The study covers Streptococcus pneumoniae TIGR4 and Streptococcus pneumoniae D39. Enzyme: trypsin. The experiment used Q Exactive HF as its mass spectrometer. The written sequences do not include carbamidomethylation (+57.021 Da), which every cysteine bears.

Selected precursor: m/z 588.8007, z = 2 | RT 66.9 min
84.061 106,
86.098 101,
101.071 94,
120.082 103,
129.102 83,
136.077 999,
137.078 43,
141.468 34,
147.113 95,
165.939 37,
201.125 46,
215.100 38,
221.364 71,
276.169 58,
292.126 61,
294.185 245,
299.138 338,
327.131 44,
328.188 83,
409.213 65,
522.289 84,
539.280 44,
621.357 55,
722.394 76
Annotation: imm. L/I (86.098), imm. Q (101.071), imm. F (120.082), y1-H2O (129.102), imm. Y (136.077), y1 (147.113), y2-H2O (276.169), internal-YQ (292.126), y2 (294.185), a2 (299.138), b2 (327.131), internal-VLD (328.188), y3 (409.213), y4 (522.289), y5 (621.357)
Proposed peptide: YYQTVLDFK - very high
Molecular formula: C57H81N11O16
Intensity explained: 84%
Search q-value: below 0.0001
Precursor neutral mass: 1175.587 Da